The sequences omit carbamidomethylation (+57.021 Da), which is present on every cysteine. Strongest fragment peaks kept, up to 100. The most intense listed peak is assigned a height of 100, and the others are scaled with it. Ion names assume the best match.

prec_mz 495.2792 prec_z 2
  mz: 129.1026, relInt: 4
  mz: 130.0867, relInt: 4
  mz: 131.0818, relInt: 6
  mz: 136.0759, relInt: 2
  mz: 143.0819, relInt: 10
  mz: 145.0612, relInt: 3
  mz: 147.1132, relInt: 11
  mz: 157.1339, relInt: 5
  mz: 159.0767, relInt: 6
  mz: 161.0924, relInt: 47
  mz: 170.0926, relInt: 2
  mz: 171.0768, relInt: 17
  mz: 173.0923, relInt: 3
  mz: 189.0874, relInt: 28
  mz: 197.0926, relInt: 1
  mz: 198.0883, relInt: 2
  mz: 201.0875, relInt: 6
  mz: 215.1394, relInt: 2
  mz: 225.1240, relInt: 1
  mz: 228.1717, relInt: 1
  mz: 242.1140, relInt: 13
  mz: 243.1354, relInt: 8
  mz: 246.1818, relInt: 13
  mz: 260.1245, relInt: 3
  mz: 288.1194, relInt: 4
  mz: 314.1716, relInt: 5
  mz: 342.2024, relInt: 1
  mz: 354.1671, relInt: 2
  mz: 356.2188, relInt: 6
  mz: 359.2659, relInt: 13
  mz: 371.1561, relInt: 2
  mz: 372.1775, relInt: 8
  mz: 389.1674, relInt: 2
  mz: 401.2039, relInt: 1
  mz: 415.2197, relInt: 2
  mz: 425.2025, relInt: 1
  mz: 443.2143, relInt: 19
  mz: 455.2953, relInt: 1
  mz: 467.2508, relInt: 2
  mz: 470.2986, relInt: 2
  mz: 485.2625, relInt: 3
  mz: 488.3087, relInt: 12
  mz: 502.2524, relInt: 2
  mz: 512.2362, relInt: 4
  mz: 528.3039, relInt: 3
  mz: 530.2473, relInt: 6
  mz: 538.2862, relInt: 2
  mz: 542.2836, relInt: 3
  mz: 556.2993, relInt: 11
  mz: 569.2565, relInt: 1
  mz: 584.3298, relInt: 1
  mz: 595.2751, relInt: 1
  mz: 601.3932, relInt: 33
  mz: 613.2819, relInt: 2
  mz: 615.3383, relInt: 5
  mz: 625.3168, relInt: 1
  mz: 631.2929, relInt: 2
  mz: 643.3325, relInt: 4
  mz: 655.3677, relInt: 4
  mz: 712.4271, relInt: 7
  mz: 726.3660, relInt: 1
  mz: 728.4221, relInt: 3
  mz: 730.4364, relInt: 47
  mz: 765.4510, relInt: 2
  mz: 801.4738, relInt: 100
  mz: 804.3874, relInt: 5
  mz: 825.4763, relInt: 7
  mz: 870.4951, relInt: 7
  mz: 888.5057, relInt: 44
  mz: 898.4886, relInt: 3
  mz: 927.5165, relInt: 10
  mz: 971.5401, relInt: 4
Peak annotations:
mz,ion
147.1132,y1
246.1818,y2
359.2659,y3
488.3087,y4
601.3932,y5
730.4364,y6
801.4738,y7
888.5057,y8
189.0874,b2
260.1245,b3
389.1674,b4
502.2524,b5
631.2929,b6
129.1026,y1-H2O
130.0867,y1-NH3
228.1717,y2-H2O
470.2986,y4-H2O
712.4271,y6-H2O
870.4951,y8-H2O
171.0768,b2-H2O
242.1140,b3-H2O
371.1561,b4-H2O
613.2819,b6-H2O
726.3660,b7-H2O
161.0924,a2
131.0818,internal SA-CO
159.0767,internal SA
173.0923,internal AE-CO
201.0875,internal AE
215.1394,internal EL-CO
225.1240,internal EL-H2O
243.1354,internal EL
288.1194,internal SAE
314.1716,internal AEL
342.2024,internal EIV
354.1671,internal ELE-H2O
356.2188,internal LEI
372.1775,internal ELE
401.2039,internal SAEL
443.2143,internal AELE
485.2625,internal ELEI
Likeliest peptide: TSAELEIVK (high, 99%)
Modified residues: none
Error: -0.2 ppm
Intensity explained: 82%
Backbone bonds with an ion: 8 of 8
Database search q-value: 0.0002
Observed mass: 988.544 Da
Order taken from the database: none

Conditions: Organisms in this study: Spodoptera frugiperda and Trichoplusia ni. The sample: strain: High Five; material: cells; extract: tryptic peptides, high pH reversed-phase prefractionated; method: MaxQuant Andromeda peak list, HCD FTMS. The peptides result from digestion with trypsin. Fragments with a clear isotope pattern were recalculated as singly charged ions.